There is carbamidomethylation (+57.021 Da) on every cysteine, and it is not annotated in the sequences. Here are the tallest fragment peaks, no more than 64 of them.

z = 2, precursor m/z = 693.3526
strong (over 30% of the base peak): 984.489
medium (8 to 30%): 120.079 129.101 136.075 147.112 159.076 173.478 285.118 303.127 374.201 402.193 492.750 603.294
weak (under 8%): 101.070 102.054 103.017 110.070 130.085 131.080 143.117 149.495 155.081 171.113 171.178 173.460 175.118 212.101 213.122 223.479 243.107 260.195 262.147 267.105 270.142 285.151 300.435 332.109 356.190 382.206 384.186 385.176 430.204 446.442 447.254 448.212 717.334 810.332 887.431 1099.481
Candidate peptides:
#1 SASGVPGLNPTEEK - near certain
Formula: C58H96N16O23
Monoisotopic mass: 1384.6834 Da
Intensity explained: 65%
Cleavages seen: 7 of 13
Source protein: Cytochrome P450 20A1 (H4Q32_011809, A0ABQ8MLR0)
Position in protein: 28-41
Measured neutral mass: 1384.691 Da
Marked peaks:
y(1) 147.112
y(5) 603.294
y(6) 717.334
y(8) 887.431
y(9) 984.489
y(9)++ 492.750
b(2) 159.076
b(4) 303.127
b(5) 402.193
y(1)-H2O 129.101
y(1)-NH3 130.085
b(4)-H2O 285.118
b(5)-H2O 384.186
a(2) 131.080
a(5) 374.201
GL-CO internal 143.117
PG internal 155.081
GL internal 171.113
NP internal 212.101
GLN internal 285.151
PGLN internal 382.206
Imm-E 102.054

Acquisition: Source organism: Labeo rohita. Sample details: material: intestine tissue; treatment: vehicle (PBS injection); time: 48 hours post infection. Proteins were proteolysed with trypsin. Run on Orbitrap Fusion, fragmented with HCD.